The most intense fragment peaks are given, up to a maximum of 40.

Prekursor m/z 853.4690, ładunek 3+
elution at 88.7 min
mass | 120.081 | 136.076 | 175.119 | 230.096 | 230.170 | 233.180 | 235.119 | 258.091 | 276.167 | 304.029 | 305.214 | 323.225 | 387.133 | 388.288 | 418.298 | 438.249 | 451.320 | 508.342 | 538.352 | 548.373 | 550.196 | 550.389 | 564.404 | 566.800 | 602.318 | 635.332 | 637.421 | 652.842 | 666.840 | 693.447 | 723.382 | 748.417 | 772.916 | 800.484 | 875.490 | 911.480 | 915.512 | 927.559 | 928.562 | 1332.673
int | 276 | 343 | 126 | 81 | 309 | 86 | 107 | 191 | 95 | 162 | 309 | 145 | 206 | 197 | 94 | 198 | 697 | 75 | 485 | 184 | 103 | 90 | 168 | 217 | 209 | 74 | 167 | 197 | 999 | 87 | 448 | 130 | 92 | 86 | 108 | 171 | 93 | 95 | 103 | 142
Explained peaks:
451.320 → y1
538.352 → y2
637.421 → y3
800.484 → y4
915.512 → y5
418.298 → b1
875.490 → b5
438.249 → b5 2+
566.800 → b7 2+
602.318 → b8 2+
1332.673 → b9
666.840 → b9 2+
723.382 → b10 2+
772.916 → b11 2+
136.076 → immonium Y
305.214 → intact tag
Peptide: [TMTpro]-LRGEDQEAELVVDYVSK[TMTpro]
Confidence in the match: very strong
Alternatives: none found
Formula: C100[13C]14H186N24[15N]4O37; Monoisotopic mass: 2557.3885 Da; Precursor error: -1.3 ppm; Explained intensity: 58%; Bonds covered: 12 of 16; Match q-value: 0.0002; Neutral mass: 2557.385 Da

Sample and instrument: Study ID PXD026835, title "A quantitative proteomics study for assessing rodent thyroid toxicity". Taxon: Rattus norvegicus. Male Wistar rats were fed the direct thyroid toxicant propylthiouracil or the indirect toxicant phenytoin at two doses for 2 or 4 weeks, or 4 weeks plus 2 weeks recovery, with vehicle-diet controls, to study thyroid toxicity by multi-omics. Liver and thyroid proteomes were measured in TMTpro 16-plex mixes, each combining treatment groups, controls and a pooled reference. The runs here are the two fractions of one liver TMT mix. Sample conditions: strain: Wistar (RjHan:WI), male; material: liver; fraction: 2. Proteolysis: trypsin. The mass spectrometer used was Q Exactive HF, with HCD as the fragmentation method.